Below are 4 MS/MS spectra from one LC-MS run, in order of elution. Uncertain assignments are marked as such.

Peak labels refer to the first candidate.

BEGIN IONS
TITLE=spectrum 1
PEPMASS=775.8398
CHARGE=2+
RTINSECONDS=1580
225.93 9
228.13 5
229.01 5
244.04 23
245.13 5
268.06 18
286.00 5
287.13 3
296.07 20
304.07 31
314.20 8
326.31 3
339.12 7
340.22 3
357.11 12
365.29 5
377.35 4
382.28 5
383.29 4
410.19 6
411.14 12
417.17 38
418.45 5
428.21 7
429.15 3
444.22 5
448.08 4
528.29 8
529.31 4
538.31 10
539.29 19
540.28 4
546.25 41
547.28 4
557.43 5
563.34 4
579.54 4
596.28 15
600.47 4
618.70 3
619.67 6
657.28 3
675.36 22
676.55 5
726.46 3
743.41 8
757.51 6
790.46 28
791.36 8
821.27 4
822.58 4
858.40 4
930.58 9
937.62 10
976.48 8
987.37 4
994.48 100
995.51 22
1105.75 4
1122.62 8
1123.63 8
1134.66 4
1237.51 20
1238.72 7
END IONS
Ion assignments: 304.07 (y2), 417.17 (y3), 546.25 (y4), 675.36 (y5), 790.46 (y6), 937.62 (y7), 994.48 (y8), 1237.51 (y10), 314.20 (b3), 428.21 (b4), 557.43 (b5), 528.29 (y4-H2O), 657.28 (y5-H2O), 976.48 (y8-H2O), 296.07 (b3-H2O), 410.19 (b4-H2O), 411.14 (b4-NH3), 539.29 (b5-H2O), 596.28 (b6-H2O), 743.41 (b7-H2O), 858.40 (b8-H2O), 987.37 (b9-H2O), 547.28 (y4 isotope), 676.55 (y5 isotope), 791.36 (y6 isotope), 995.51 (y8 isotope)
Plausible peptides:
1. EAINQ(+0.98)GM(+15.99)DEELER, 0.80
2. EAIN(+0.98)QGM(+15.99)DEELER, 0.20
Protein: Pyruvate dehydrogenase E1 component subunit beta, mitochondrial (Pdhb, Q9D051)
Protein's organism: Mus musculus
Observed mass: 1549.665 Da

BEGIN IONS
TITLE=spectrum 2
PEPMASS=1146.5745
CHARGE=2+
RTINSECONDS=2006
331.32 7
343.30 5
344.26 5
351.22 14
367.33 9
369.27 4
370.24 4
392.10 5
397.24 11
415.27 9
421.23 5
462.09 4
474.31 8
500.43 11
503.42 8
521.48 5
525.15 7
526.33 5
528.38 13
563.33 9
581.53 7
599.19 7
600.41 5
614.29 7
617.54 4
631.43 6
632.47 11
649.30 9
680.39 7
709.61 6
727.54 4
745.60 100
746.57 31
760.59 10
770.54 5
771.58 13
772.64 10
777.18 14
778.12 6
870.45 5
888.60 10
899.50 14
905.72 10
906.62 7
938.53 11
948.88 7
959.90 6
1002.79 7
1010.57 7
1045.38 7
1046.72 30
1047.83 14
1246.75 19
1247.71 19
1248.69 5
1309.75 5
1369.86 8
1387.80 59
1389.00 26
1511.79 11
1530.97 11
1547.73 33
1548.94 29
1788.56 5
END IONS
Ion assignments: 331.32 (y3), 745.60 (y7), 959.90 (y9), 1046.72 (y10), 581.53 (y11 2+), 1387.80 (y13), 521.48 (b5), 649.30 (b6), 905.72 (b8), 1002.79 (b9), 1246.75 (b11), 1547.73 (b14), 727.54 (y7-H2O), 1369.86 (y13-H2O), 503.42 (b5-H2O), 632.47 (b6-NH3), 760.59 (b7-NH3), 888.60 (b8-NH3), 1530.97 (b14-NH3), 746.57 (y7 isotope), 906.62 (b8 isotope), 1047.83 (y10 isotope), 1247.71 (b11 isotope), 1389.00 (y13 isotope)
Plausible peptides:
1. SFASQQQKPEDSTIPSTELAK, 0.99
Modified residues: none
Theoretical neutral mass: 2291.1281 Da
Bond coverage: 9 of 20
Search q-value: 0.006
Protein: 26S proteasome non-ATPase regulatory subunit 8 (Psmd8, Q9CX56)
Protein's organism: Mus musculus
Observed mass: 2291.134 Da

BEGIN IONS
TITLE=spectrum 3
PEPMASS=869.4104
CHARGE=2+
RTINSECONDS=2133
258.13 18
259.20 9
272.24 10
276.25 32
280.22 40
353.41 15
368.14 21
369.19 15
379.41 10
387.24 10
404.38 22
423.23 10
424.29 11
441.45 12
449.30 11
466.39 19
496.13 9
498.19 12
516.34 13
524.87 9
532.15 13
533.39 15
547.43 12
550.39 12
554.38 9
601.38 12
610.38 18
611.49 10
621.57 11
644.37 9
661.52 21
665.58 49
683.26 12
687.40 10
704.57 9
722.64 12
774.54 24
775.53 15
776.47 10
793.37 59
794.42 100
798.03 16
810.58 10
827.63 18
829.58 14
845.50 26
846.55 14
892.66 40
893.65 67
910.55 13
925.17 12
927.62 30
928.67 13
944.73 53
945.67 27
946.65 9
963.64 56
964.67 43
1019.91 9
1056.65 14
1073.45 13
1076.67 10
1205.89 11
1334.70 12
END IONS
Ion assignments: 550.39 (y4), 665.58 (y5), 793.37 (y6), 892.66 (y7), 963.64 (y8), 1076.67 (y9), 1205.89 (y10), 1334.70 (y11), 276.25 (b2), 404.38 (b3), 533.39 (b4), 387.24 (b3-NH3), 516.34 (b4-NH3), 644.37 (b5-H2O), 829.58 (b7-NH3), 927.62 (b8-H2O), 1056.65 (b9-NH3), 928.67 (b8-H2O isotope), 964.67 (y8 isotope)
Plausible peptides:
1. FQQEQ(+0.98)LAVQDEM(+15.99)VR, 0.90
Modified residues: deamidation on Q5 and oxidation on M12
Theoretical neutral mass: 1736.8040 Da
Bond coverage: 9 of 13
Protein: MICOS complex subunit Mic25 (Chchd6, Q91VN4)
Protein's organism: Mus musculus
Observed mass: 1736.806 Da

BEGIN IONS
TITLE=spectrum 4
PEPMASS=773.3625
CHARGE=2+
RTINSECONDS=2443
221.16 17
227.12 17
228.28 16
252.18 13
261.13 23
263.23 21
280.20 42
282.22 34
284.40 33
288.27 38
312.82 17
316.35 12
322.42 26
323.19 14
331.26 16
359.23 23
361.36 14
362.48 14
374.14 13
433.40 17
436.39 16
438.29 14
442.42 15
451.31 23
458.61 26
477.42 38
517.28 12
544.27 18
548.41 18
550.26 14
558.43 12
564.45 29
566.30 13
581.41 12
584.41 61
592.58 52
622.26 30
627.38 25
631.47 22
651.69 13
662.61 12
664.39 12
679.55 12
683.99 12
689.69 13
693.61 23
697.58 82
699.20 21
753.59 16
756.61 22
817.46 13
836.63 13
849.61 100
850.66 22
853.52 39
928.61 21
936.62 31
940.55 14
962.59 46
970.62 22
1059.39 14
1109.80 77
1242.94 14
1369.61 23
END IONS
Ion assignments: 221.16 (y2), 584.41 (y5), 697.58 (y6), 853.52 (y8), 592.58 (b5), 693.61 (b6), 849.61 (b8), 1109.80 (b10), 564.45 (a5), 850.66 (b8 isotope)
Plausible peptides:
1. NLHNITGVLM(+15.99)TDSD, 0.98
Modified residues: oxidation on M10
Theoretical neutral mass: 1544.7141 Da
Bond coverage: 6 of 13
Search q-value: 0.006
Observed mass: 1544.710 Da

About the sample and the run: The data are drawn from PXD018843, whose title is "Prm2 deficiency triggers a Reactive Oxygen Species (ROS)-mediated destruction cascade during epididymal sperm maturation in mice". Organism of origin: Mus musculus. The study asks how loss of protamine 2 causes secondary sperm defects in mice. Epididymal sperm proteomes of Prm2-deficient, heterozygous and wild-type males were compared by label-free quantitative proteomics. Proteins were subjected to digestion with trypsin. Which instrument and fragmentation? LTQ Orbitrap Elite and CID. Low-resolution MS/MS; allow 0.5 m/z on fragment masses.